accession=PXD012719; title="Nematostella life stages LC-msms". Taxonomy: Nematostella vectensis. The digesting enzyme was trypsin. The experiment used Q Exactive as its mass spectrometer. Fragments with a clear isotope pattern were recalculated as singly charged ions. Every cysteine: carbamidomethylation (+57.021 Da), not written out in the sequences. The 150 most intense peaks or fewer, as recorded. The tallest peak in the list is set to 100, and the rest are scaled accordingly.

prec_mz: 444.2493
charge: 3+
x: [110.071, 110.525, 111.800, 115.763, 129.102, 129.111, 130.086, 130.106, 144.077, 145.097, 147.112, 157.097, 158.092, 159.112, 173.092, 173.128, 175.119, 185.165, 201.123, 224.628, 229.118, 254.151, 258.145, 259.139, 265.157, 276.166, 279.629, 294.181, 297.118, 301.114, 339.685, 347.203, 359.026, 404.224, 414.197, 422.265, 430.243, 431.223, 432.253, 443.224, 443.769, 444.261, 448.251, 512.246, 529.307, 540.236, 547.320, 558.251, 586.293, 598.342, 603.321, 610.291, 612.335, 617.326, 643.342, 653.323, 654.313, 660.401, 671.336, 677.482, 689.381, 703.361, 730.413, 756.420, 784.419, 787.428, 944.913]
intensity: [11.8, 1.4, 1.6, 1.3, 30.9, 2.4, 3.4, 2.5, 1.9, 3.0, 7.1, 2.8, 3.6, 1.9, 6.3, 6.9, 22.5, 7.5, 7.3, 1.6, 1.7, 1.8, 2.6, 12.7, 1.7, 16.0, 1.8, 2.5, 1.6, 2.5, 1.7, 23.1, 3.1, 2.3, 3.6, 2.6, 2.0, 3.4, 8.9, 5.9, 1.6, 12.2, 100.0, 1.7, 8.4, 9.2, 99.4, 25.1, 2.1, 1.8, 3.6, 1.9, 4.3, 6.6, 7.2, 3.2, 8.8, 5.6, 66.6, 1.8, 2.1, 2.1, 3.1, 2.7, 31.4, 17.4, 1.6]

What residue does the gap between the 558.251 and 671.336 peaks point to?
gap=113.085; residue=leucine or isoleucine (L/I); residue mass=113.084

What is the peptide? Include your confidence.
KENADLIVTATR
Confidence in the match: high

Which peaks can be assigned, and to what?
y1 +R: 175.119
y2 +T: 276.166
y3 +A: 347.203
y4 +T: 448.251
y4++: 224.628
y5 +V: 547.320
y6 +I: 660.401
b2 +KE: 258.145
b5 +NAD: 558.251
b5++: 279.629
b6 +L: 671.336
b7 +I: 784.419
y1-NH3: 158.092
y2-NH3: 259.139
y4-H2O: 430.243
y4-NH3: 431.223
y5-H2O: 529.307
y5-H2O++: 265.157
b5-H2O: 540.236
b6-H2O: 653.323
b6-NH3: 654.313
a6: 643.342
a7: 756.420
int(TA-CO): 145.097
int(TA): 173.092
int(VT-CO): 173.128
int(VT): 201.123
int(DL): 229.118
int(NAD): 301.114
int(NADL): 414.197

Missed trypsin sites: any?
It contains 1, located after K1.

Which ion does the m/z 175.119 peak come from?
The annotation at m/z 175.119 is y1, which stands for the last residue (R), charge 1+.

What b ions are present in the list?
b2, b5, b6 and b7.

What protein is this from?
UspA domain-containing protein (NEMVEDRAFT_v1g242153, A7S1A8), residues 111 to 122.